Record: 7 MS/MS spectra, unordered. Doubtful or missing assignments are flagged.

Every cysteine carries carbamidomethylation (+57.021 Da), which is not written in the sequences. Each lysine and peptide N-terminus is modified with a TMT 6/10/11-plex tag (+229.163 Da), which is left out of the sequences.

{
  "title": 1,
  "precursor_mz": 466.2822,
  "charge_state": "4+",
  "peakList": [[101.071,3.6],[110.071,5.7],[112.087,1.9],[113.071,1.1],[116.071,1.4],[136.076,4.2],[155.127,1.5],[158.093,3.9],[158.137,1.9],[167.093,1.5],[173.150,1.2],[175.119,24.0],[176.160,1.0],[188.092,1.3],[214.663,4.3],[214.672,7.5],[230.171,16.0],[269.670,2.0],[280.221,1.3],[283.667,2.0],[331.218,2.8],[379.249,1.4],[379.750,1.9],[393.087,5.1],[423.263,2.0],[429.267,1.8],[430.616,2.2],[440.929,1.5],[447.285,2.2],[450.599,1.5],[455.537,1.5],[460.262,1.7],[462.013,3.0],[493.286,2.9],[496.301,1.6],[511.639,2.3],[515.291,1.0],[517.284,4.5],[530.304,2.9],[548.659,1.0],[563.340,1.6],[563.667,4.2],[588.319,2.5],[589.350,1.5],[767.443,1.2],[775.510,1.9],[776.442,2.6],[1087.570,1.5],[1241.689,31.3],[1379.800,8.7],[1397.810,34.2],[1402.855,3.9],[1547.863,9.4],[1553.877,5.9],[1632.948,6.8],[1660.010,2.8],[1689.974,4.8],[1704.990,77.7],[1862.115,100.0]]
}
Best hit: TEGAQGKKAER
Certainty: fairly high, 90%
Mods: only the fixed ones
Elemental formula: C71[13C]12H143N20[15N]3O24
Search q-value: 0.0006
Peak labels: 101.071: imm(Q) | 112.087: imm(R-NH3) | 158.093: y1-NH3 | 175.119: y1 | 230.171: cleaved tag | 331.218: b1 | 460.262: b2 | 517.284: b3 | 563.340: b10+++ | 588.319: b4 | 1402.855: y9 | 1862.115: p

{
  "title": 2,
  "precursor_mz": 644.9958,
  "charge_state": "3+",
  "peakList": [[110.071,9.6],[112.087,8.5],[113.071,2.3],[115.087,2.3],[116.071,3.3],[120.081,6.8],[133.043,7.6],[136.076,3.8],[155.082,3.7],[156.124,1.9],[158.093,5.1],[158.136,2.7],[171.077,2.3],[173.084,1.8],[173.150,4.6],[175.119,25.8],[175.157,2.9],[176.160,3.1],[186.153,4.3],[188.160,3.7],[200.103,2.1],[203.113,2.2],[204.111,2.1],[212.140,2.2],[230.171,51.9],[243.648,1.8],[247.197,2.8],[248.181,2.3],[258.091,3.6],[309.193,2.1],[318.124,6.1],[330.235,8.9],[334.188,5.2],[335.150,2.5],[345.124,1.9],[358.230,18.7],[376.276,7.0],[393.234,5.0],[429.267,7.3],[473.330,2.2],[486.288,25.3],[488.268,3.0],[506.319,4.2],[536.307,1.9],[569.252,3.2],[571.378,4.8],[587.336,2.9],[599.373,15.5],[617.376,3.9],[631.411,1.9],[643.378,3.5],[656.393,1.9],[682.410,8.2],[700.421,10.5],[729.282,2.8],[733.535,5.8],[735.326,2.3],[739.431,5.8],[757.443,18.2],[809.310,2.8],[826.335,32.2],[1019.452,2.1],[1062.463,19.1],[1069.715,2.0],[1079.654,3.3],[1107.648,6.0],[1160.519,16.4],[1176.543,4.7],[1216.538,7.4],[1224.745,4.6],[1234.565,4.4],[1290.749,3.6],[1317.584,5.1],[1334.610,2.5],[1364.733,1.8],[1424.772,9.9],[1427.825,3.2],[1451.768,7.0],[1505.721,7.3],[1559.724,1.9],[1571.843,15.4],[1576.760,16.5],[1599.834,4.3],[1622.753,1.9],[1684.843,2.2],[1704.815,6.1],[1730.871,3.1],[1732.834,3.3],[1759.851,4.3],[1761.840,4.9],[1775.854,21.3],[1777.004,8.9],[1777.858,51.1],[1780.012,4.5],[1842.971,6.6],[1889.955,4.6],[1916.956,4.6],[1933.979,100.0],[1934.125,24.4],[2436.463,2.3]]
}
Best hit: QAGLTGPPRPCSFCR
Certainty: high, 99%
Mods: only the fixed ones
Elemental formula: C79[13C]4H134N25[15N]O23S2
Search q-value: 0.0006
Peak labels: 112.087: imm(R-NH3) | 120.081: imm(F) | 133.043: imm(C(cam)) | 158.093: y1-NH3 | 175.119: y1 | 230.171: cleaved tag | 318.124: y2-NH3 | 330.235: a1 | 335.150: y2 | 345.124: int PCS | 358.230: b1 | 429.267: b2 | 486.288: b3 | 569.252: y4 | 571.378: a4 | 599.373: b4 | 682.410: b5-H2O | 700.421: b5 | 729.282: y5 | 739.431: b6-H2O | 757.443: b6 | 809.310: y6-NH3 | 826.335: y6 | 1062.463: y8-NH3 | 1079.654: a9 | 1107.648: b9 | 1176.543: y9 | 1216.538: y10-NH3 | 1317.584: y11-NH3 | 1334.610: y11 | 1364.733: b11 | 1451.768: b12

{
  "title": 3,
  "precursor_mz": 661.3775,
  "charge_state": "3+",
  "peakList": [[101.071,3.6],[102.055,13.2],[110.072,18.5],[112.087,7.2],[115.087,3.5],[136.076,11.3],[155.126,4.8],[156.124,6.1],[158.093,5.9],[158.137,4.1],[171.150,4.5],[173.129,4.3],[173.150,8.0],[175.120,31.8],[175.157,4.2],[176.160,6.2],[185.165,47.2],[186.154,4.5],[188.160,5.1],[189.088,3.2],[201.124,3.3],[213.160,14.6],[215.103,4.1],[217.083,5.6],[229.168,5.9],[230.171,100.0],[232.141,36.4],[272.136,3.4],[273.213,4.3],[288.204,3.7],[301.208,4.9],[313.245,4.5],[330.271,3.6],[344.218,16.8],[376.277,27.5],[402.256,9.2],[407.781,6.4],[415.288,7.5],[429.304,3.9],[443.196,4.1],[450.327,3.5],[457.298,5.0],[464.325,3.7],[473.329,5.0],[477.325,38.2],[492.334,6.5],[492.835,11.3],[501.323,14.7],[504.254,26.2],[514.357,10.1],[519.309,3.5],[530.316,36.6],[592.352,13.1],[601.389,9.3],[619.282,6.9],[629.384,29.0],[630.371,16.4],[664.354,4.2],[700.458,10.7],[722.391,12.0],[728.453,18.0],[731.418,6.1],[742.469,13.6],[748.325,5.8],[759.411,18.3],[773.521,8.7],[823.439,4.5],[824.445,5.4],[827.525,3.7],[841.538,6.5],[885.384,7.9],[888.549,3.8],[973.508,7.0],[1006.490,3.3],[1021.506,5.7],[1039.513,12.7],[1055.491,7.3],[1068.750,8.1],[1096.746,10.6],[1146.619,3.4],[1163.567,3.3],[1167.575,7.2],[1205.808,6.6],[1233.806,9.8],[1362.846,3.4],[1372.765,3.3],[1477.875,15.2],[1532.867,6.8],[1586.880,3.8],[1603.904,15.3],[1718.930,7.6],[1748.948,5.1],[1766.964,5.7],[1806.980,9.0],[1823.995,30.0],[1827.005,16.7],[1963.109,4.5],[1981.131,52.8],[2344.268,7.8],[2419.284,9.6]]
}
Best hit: NIKLGIHEDSQNR
Certainty: high, 99%
Mods: only the fixed ones
Elemental formula: C79[13C]8H146N24[15N]2O26
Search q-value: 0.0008
Peak labels: 101.071: imm(Q) | 102.055: imm(E) | 110.072: imm(H) | 112.087: imm(R-NH3) | 158.093: y1-NH3 | 175.120: y1 | 230.171: cleaved tag | 272.136: y2-NH3 | 344.218: b1 | 407.781: b3++ | 429.304: a2 | 443.196: y7++ | 457.298: b2 | 464.325: b4++ | 492.835: b5++ | 504.254: y4 | 619.282: y5 | 748.325: y6 | 885.384: y7 | 1055.491: y9

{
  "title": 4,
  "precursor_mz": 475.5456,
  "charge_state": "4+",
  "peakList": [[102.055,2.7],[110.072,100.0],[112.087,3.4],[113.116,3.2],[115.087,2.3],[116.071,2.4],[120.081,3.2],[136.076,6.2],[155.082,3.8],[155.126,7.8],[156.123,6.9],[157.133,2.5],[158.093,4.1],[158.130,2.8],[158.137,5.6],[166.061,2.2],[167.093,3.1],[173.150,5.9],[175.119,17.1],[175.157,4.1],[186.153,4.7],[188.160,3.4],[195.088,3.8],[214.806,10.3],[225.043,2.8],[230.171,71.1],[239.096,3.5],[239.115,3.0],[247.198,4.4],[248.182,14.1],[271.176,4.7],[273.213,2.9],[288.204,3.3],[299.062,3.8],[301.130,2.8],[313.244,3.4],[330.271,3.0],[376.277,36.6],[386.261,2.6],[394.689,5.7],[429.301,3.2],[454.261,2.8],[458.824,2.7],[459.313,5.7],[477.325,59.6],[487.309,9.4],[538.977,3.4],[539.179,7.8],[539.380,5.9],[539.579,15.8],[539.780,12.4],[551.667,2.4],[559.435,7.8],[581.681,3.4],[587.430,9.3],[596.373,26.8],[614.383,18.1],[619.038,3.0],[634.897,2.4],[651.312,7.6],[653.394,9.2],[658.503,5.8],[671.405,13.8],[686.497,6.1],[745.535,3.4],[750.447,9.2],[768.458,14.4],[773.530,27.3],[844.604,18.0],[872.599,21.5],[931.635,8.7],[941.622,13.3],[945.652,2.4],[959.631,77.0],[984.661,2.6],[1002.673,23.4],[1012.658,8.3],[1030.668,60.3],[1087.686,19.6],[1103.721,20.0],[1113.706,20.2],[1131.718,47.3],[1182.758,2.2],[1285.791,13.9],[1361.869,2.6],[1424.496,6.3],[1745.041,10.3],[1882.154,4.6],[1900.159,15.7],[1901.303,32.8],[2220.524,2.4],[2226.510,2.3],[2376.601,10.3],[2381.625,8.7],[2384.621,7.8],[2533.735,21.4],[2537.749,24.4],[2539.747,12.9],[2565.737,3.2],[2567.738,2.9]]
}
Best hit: KVSVSATPGHTK
Certainty: high, 99%
Mods: only the fixed ones
Elemental formula: C76[13C]12H150N19[15N]3O23
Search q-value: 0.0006
Peak labels: 110.072: imm(H) | 155.082: int PG | 167.093: int GH-CO | 195.088: int GH | 230.171: cleaved tag | 239.115: int HT | 376.277: y1 | 459.313: y2-H2O | 477.325: y2 | 559.435: a1 | 587.430: b1 | 596.373: y3-H2O | 614.383: y3 | 653.394: y4-H2O | 658.503: a2 | 671.405: y4 | 686.497: b2 | 745.535: a3 | 750.447: y5-H2O | 768.458: y5 | 773.530: b3 | 844.604: a4 | 872.599: b4 | 931.635: a5 | 941.622: b5-H2O | 959.631: b5 | 1002.673: a6 | 1012.658: b6-H2O | 1030.668: b6 | 1103.721: a7 | 1113.706: b7-H2O | 1131.718: b7 | 1285.791: b9

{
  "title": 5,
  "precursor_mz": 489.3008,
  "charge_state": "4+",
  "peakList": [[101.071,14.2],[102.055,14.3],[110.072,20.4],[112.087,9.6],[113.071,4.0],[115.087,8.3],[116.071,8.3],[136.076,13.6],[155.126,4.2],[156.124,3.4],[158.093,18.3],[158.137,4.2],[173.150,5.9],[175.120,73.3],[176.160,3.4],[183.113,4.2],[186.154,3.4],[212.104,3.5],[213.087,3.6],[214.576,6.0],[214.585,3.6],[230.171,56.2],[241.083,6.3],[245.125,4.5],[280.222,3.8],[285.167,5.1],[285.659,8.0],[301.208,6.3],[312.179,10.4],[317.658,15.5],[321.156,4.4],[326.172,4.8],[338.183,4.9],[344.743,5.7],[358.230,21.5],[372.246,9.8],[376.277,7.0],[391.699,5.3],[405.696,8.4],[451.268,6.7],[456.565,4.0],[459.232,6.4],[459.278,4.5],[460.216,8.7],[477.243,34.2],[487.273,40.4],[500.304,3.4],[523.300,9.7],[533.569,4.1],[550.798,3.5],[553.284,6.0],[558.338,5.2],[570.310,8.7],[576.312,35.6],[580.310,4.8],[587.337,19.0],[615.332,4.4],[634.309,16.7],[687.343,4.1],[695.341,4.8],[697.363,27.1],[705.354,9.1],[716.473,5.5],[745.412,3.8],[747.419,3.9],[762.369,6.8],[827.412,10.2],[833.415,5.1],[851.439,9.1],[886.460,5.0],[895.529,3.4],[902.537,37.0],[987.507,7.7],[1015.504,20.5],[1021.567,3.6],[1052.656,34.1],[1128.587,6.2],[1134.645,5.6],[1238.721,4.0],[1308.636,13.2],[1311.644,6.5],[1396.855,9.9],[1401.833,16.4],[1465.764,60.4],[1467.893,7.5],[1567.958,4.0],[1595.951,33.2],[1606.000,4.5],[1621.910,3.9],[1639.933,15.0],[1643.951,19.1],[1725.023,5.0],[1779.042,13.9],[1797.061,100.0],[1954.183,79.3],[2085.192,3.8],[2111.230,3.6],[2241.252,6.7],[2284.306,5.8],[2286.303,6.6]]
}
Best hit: KEADHKAQLAR
Certainty: high, 99%
Mods: only the fixed ones
Elemental formula: C77[13C]12H151N22[15N]3O23
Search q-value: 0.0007
Peak labels: 101.071: imm(Q) | 102.055: imm(E) | 110.072: imm(H) | 112.087: imm(R-NH3) | 158.093: y1-NH3 | 175.120: y1 | 230.171: cleaved tag | 558.338: y5 | 716.473: b2 | 902.537: b4 | 1052.656: y7 | 1238.721: y9 | 1396.855: b6 | 1467.893: b7 | 1567.958: a8 | 1595.951: b8 | 1954.183: p

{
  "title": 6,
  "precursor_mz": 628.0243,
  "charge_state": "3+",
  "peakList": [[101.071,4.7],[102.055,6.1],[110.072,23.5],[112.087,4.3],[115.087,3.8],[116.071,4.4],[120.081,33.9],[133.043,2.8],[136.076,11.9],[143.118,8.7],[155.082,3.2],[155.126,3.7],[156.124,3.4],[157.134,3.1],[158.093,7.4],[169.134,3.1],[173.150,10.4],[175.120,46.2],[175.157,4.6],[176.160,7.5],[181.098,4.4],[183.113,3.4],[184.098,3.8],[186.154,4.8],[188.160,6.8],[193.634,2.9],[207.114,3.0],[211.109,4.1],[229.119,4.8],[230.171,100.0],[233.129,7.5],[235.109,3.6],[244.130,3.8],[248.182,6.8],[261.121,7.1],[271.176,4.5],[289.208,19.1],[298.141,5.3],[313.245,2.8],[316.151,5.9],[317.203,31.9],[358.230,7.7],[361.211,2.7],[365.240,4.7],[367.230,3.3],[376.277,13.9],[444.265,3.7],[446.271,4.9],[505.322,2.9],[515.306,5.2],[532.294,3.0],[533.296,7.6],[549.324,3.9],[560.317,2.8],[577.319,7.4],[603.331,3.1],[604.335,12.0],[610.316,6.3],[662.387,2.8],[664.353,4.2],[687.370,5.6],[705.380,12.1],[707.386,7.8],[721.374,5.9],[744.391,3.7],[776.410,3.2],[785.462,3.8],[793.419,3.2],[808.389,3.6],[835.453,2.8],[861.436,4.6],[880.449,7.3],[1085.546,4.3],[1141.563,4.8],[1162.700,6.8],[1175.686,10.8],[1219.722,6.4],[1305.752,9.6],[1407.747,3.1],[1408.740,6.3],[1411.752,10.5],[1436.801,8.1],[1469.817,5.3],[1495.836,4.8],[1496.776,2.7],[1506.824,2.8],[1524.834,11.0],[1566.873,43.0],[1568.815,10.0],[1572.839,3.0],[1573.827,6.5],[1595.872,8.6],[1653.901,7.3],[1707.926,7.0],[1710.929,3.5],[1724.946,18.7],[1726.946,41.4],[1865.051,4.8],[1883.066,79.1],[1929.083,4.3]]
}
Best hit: SPYSGPKFNSAIR
Certainty: high, 99%
Mods: only the fixed ones
Elemental formula: C80[13C]8H138N20[15N]2O23
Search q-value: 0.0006
Peak labels: 112.087: imm(R-NH3) | 120.081: imm(F) | 136.076: imm(Y) | 158.093: y1-NH3 | 175.120: y1 | 230.171: cleaved tag | 271.176: y2-NH3 | 289.208: a1 | 317.203: b1 | 446.271: y4 | 549.324: a3 | 560.317: y5 | 577.319: b3 | 664.353: b4 | 707.386: y6 | 721.374: b5 | 1175.686: b7 | 1305.752: y10 | 1436.801: b9

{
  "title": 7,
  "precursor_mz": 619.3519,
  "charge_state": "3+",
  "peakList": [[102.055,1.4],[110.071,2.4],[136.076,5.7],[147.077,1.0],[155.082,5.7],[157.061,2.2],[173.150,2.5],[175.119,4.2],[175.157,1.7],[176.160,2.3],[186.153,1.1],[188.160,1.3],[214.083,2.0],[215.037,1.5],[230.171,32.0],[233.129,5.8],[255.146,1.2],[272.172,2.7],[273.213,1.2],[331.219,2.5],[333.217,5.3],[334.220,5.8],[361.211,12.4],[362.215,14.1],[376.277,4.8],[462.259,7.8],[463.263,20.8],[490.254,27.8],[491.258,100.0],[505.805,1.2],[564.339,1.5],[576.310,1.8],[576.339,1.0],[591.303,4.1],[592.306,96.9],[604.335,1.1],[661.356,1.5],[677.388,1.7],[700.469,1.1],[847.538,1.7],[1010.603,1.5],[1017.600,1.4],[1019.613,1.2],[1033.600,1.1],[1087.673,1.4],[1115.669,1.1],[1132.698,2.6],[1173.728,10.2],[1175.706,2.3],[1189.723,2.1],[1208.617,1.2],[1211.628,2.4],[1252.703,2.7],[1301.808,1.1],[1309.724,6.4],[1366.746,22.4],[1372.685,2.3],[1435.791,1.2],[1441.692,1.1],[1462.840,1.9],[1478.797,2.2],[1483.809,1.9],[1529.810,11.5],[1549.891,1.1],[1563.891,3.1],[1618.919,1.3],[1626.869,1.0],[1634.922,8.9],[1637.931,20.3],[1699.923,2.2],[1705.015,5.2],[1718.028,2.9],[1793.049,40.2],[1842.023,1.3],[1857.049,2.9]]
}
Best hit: TCLGPKSM(+15.99)MK
Certainty: low, 55%
Competing matches: TCLGPKSMM(+15.99)K (low, 45%)
The doubt is over which residue is modified.
Peak labels (first sequence): 230.171: cleaved tag | 331.219: b1 | 376.277: y1 | 576.339: a3 | 604.335: b3 | 661.356: b4 | 677.388: y4-CH4SO | 1087.673: a6 | 1115.669: b6 | 1301.808: y8-CH4SO

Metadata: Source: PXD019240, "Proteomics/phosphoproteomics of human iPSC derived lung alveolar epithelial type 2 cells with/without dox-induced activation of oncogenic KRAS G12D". Organism of origin: Homo sapiens. Protease: trypsin. Instrument | Q Exactive HF-X. The software merged each recognised isotope cluster into one peak at charge 1.